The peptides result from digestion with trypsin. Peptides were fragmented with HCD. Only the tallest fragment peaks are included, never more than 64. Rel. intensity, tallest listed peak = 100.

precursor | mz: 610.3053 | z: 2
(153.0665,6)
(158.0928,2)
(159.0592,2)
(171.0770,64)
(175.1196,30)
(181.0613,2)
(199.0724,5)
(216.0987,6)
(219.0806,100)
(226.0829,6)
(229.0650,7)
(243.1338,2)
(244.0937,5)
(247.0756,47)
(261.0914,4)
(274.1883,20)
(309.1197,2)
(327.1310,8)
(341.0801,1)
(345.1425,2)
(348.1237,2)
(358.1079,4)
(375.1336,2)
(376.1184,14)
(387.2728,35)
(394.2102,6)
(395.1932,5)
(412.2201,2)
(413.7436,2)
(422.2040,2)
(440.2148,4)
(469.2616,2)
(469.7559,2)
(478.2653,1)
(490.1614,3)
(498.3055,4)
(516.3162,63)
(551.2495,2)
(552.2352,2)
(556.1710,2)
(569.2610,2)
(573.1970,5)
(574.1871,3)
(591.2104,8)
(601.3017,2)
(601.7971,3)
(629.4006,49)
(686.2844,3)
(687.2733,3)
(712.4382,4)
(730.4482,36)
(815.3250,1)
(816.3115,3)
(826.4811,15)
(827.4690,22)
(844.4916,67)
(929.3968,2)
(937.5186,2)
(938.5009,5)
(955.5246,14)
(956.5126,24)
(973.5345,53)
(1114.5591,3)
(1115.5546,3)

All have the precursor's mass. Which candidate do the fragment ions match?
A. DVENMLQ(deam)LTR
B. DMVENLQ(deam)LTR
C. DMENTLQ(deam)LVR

Candidate C. b and y ions that find a matching peak: 1 for A, 3 for B and 12 for C.

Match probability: 99%
Labelled peaks: 158.0928 (y1-NH3), 175.1196 (y1), 216.0987 (int NT), 219.0806 (a2), 226.0829 (int EN-H2O), 229.0650 (b2-H2O), 243.1338 (int LQ(deam)), 244.0937 (int EN), 247.0756 (b2), 261.0914 (int ME), 274.1883 (y2), 327.1310 (int ENT-H2O), 345.1425 (int ENT), 348.1237 (a3), 358.1079 (b3-H2O), 375.1336 (int MEN), 376.1184 (b3), 387.2728 (y3), 413.7436 (y7-H2O++), 478.2653 (y8-H2O++), 490.1614 (b4), 498.3055 (y4-H2O), 516.3162 (y4), 573.1970 (b5-H2O), 574.1871 (b5-NH3), 591.2104 (b5), 601.3017 (p-H2O++), 601.7971 (p-NH3++), 629.4006 (y5), 686.2844 (b6-H2O), 687.2733 (b6-NH3), 712.4382 (y6-H2O), 730.4482 (y6), 815.3250 (b7-H2O), 816.3115 (b7-NH3), 826.4811 (y7-H2O), 827.4690 (y7-NH3), 844.4916 (y7), 929.3968 (b8-NH3), 955.5246 (y8-H2O), 956.5126 (y8-NH3), 973.5345 (y8)